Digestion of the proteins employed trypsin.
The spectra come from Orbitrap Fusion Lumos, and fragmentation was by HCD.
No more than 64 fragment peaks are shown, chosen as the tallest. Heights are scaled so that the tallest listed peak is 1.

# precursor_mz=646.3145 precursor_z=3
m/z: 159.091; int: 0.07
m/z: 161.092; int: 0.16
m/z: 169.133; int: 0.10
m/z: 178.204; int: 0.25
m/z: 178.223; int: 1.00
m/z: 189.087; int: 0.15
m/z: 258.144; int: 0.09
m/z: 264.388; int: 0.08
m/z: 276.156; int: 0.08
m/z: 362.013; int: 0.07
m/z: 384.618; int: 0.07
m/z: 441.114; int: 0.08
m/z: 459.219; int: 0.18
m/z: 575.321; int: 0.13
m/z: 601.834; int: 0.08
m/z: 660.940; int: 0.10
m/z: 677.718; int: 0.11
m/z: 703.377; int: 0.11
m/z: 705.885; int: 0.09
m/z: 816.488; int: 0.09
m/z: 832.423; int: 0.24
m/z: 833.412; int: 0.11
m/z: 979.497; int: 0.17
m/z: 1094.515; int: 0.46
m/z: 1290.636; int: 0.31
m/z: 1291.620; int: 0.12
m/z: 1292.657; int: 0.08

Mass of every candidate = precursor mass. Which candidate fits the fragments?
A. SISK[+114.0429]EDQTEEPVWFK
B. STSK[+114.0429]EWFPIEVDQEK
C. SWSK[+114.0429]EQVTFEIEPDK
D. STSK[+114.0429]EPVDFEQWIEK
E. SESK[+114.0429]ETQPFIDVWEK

D, sequence STSK[+114.0429]EPVDFEQWIEK. Compare the matched b and y ions: 0 for A, 3 for B, 1 for C, 8 for D and 1 for E.

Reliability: 0.99
Identified fragments: 1094.515: y(8), 1290.636: y(10), 832.423: y(6), 459.219: int. SK[+114.0429]E, 979.497: y(7), 161.092: a(2), 189.087: b(2), 575.321: y(4), 703.377: y(5), 258.144: y(2)-H2O, 276.156: y(2), 159.091: imm(W)